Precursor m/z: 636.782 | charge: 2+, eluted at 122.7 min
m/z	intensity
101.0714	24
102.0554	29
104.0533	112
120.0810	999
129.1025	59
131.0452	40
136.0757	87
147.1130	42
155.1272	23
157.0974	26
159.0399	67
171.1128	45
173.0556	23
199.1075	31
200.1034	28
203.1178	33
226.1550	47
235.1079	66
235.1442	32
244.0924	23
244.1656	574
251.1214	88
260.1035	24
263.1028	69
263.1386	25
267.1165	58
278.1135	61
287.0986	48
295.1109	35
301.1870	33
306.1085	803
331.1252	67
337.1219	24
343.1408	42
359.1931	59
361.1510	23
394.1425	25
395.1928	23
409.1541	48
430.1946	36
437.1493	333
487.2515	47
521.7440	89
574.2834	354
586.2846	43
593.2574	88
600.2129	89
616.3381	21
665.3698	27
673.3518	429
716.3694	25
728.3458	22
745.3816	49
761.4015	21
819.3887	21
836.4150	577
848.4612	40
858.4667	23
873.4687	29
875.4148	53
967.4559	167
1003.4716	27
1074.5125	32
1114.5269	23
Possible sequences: {"(carb)-DFMYVSQDPK": "very high"}
Mods: carbamylation on the N-terminus; Calculated mass: 1271.5492 Da; Bonds covered: 9 of 9; Protein: Trifunctional enzyme subunit beta, mitochondrial (HADHB, P55084); Residues whose order the peaks leave open: none
Explained peaks: 147.11 y1 +K; 244.17 y2 +P; 359.19 y3 +D; 487.25 y4 +Q; 574.28 y5 +S; 673.35 y6 +V; 836.42 y7 +Y; 967.46 y8 +M; 1114.53 y9 +F; 159.04 b1 +(carb)-D; 306.11 b2 +F; 437.15 b3 +M; 600.21 b4 +Y; 129.10 y1-H2O; 226.16 y2-H2O; 819.39 y7-NH3; 131.05 a1; 278.11 a2; 409.15 a3; 235.14 internal-YV-CO; 244.09 internal-QD; 263.14 internal-YV; 267.12 internal-MY-CO; 295.11 internal-MY; 331.13 internal-SQD; 430.19 internal-VSQD; 101.07 imm Q; 104.05 imm M; 120.08 imm F; 136.08 imm Y

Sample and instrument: Sample source (organism): Homo sapiens. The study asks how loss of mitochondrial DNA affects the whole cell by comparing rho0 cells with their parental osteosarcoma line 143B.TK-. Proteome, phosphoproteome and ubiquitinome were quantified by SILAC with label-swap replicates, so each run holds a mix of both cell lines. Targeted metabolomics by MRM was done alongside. The sample: material: cells; strain: 143B.TK- and its rho0 derivative (mixed); method: SILAC labelling, Q Exactive; silac mix: rho0 cells versus parental 143B.TK- cells. The peptides result from digestion with trypsin. Dissociation method: HCD.